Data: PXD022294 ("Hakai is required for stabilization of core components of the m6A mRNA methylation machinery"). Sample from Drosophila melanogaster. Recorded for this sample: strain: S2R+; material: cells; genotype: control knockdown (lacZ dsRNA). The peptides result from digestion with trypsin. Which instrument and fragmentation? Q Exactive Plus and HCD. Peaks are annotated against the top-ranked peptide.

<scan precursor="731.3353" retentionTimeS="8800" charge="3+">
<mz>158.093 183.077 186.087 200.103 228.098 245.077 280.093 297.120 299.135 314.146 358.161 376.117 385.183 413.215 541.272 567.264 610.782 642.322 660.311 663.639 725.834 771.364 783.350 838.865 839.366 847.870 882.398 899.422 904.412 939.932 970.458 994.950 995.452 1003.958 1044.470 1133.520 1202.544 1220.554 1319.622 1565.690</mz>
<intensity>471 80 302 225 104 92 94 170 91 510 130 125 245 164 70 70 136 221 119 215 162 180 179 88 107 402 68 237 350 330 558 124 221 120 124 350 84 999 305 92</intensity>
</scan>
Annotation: 413.215 = y3+ +HEK, 541.272 = y4+ +Q, 642.322 = y5+ +T, 771.364 = y6+ +E, 899.422 = y7+ +Q, 970.458 = y8+ +A, 1133.520 = y9+ +Y, 567.264 = y9++, 1220.554 = y10+ +S, 610.782 = y10++, 1319.622 = y11+ +V, 660.311 = y11++, 725.834 = y12++ +M, 1565.690 = y13+ +D, 783.350 = y13++, 847.870 = y14++ +E, 904.412 = y15++ +I, 939.932 = y16++ +A, 1003.958 = y17++ +Q, 186.087 = b2+ +NA, 314.146 = b3+ +Q, 385.183 = b4+ +A, 882.398 = y7-NH3+, 1202.544 = y10-H2O+, 838.865 = y14-H2O++, 994.950 = y17-H2O++, 995.452 = y17-NH3++, 297.120 = b3-NH3+, 158.093 = a2+, 200.103 = AQ internal, 245.077 = ED internal, 358.161 = IED internal, 376.117 = EDM internal, 839.366 = y14-H2O++ 13C
Leading candidate: NAQAIEDMVSYAQETQHEK - 99%
Mods: none
Theoretical neutral mass: 2190.9852 Da
Error: -0.5 ppm
Explained intensity: 92%
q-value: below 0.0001
From protein: 26S proteasome non-ATPase regulatory subunit 1 (Rpn2, Q9V3P6)
Protein's organism: Drosophila melanogaster
Precursor neutral mass: 2190.984 Da
Order taken from the database: N1-A2, H17-K19